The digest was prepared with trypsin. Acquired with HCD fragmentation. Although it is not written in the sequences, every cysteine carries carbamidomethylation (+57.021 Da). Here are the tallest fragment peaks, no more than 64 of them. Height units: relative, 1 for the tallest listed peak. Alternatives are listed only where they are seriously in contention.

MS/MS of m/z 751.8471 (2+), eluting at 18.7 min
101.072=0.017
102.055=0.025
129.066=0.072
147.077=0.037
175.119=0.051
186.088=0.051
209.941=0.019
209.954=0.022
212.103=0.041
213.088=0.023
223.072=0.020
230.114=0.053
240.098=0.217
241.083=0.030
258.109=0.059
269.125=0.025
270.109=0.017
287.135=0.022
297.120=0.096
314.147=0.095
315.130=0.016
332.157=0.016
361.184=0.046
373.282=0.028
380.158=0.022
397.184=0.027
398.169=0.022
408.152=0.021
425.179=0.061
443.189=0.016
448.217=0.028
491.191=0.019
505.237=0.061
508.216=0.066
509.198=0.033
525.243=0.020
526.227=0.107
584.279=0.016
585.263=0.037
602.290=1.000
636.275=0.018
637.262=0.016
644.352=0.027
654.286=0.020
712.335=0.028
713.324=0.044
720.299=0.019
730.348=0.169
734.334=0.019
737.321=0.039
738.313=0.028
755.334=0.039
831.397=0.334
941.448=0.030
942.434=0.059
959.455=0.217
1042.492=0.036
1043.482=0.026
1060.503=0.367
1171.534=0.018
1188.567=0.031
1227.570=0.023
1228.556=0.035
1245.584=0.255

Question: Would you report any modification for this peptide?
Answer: Yes. Present: deamidation on Q13.

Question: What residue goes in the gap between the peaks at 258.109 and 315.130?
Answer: Here the gap is 57.021, a match for glycine (G) with its residue mass of 57.021.

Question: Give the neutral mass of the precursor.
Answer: Multiplying (m/z − 1.00728) by 2 gives a neutral mass of 1501.680 Da.

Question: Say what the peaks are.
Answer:
y1	175.119
y3	361.184
y4	448.217
y5	505.237
y6	602.290
y7	730.348
y8	831.397
y9	959.455
y10	1060.503
y11	1188.567
y12	1245.584
b2	258.109
b3	315.130
b4	443.189
y6-H2O	584.279
y6-NH3	585.263
y7-H2O	712.335
y7-NH3	713.324
y9-H2O	941.448
y9-NH3	942.434
y10-H2O	1042.492
y10-NH3	1043.482
y11-NH3	1171.534
y12-H2O	1227.570
y12-NH3	1228.556
b2-H2O	240.098
b2-NH3	241.083
b3-H2O	297.120
b4-H2O	425.179
b5-H2O	526.227
b6-H2O	654.286
b7-H2O	755.334
a1	102.055
a2	230.114
a3	287.135
int. QG	186.088
int. QGQ	314.147
immonium Q	101.072

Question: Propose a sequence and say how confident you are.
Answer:
1) EQGQTQTQPGSGQ(deam)R (99%)

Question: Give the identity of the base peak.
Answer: For m/z 602.290, the assignment is y6: the last 6 residues (PGSGQR), charge 1+.

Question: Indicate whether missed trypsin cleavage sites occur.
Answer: No.